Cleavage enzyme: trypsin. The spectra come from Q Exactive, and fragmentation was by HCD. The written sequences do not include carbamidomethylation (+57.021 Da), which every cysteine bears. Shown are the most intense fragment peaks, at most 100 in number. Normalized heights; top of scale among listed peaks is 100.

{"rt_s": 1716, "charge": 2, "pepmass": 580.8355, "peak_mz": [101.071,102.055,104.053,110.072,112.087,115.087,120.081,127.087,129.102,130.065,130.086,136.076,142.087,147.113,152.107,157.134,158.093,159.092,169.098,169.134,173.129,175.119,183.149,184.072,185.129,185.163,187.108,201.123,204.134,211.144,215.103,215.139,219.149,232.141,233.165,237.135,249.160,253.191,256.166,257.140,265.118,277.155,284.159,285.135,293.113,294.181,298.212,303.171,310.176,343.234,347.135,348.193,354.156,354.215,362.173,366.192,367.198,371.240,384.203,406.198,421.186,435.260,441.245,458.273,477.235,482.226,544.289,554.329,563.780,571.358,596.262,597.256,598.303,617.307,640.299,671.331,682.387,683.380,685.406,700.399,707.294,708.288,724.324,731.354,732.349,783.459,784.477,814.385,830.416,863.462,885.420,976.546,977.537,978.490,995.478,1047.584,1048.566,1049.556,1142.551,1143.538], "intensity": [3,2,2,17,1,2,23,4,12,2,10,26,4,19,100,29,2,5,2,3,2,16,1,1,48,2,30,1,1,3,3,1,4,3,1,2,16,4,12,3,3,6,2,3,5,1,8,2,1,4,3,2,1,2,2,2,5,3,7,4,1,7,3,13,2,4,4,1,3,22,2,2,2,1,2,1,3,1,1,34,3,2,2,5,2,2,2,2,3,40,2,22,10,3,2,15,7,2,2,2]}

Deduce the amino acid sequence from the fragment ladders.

The neutral mass of the precursor (m/z 580.8355, 2+) is 1159.656 Da.

From the C-terminus, the y series, with water plus one proton (19.018) as its origin:
y1 175.119: +156.101 = R
y ion 371.240: +196.121 = a gap consistent with P + V
y ion 458.273: +87.033 = S
y ion 571.358: +113.085 = L/I
y ion 700.399: +129.041 = E
y ion 863.462: +163.063 = Y
y ion 976.546: +113.084 = L/I
y ion 1047.584: +71.038 = A
From the last y ion up to MH+: 113.08 = L/I

b series, reading in from the N-terminus, initial value a proton (1.007):
b2 185.129: +184.122 = a gap consistent with A + L/I
b3 298.212: +113.083 = L/I

Together the steps give LALYELS[196.121 Da]R, with each open stretch written as its mass. Leu and Ile weigh the same, so both are written L.

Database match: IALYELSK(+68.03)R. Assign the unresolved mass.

196.121 Da is K(+68.03), whose residues add up to 196.121.
The whole peptide comes to 1159.660 Da, against 1159.656 measured.

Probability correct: 0.99
Fragment ions: {"102.055": "immonium E", "112.087": "immonium R-NH3", "136.076": "immonium Y", "157.134": "a2+", "158.093": "y1-NH3+", "175.119": "y1+", "185.129": "b2+", "298.212": "b3+", "348.193": "int(ALY)", "354.215": "y2-NH3+", "371.240": "y2+", "406.198": "int(LYE)", "441.245": "y3-NH3+", "458.273": "y3+", "477.235": "int(ALYE)", "554.329": "y4-NH3+", "571.358": "y4+", "682.387": "y5-H2O+", "700.399": "y5+", "863.462": "y6+", "976.546": "y7+", "1047.584": "y8+"}
Probable second peptide in the scan: DVFVHFSAIQNDGYK [z=3] - y1+ 147.113, b2+ 215.103, y2+ 310.176, b3+ 362.173, y3+ 367.198, y4+ 482.226, b5+ 598.303, y6+ 724.324, y9+ 995.478, y10+ 1142.551